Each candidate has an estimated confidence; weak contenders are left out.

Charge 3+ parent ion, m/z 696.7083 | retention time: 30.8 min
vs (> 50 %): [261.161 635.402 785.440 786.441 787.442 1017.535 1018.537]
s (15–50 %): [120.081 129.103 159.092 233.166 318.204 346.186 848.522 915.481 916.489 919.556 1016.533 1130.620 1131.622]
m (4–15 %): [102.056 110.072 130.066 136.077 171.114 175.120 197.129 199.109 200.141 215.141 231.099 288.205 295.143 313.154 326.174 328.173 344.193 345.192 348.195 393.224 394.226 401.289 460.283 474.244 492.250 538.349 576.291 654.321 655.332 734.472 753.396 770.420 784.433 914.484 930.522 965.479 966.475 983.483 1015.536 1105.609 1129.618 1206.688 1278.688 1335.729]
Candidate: PTNINNVETWANVPHILR (near certain, 99%)
Theoretical neutral mass: 2087.0912 Da | Mass error: +5.7 ppm | Share of listed intensity explained: 34% | Bond coverage: 14 of 17 | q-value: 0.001 | Source protein: NADH:ubiquinone reductase (H+-translocating) (DEACI_0615, A0A8S0WF70) | Protein positions: 374-391 | Organism: Acididesulfobacillus acetoxydans | Neutral mass: 2087.103 Da | Residues the ladder does not order: P1-T2, I4-N6
Ion assignments:
m/z 102.056: imm(E)
m/z 110.072: imm(H)
m/z 159.092: imm(W)
m/z 171.114: a2
m/z 175.120: y1
m/z 199.109: b2
m/z 261.161: y4-17^2
m/z 288.205: y2
m/z 295.143: b3-18
m/z 313.154: b3
m/z 318.204: y5^2
m/z 401.289: y3
m/z 460.283: y8^2
m/z 538.349: y4
m/z 635.402: y5
m/z 654.321: b6
m/z 734.472: y6
m/z 753.396: b7
m/z 848.522: y7
m/z 919.556: y8
m/z 965.479: b9-18
m/z 966.475: b9-17
m/z 983.483: b9
m/z 1206.688: y10
m/z 1335.729: y11

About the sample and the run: This sample is of Acididesulfobacillus acetoxydans origin. The sample: strain: DSM 29876; material: cells; medium: anoxic basal medium with glycerol and yeast extract; time: mid-exponential phase; treatment: nitrate as electron acceptor (20 mM nitrate). Protease: trypsin. Tandem mass spectra were obtained on Orbitrap Exploris 480 by means of HCD fragmentation.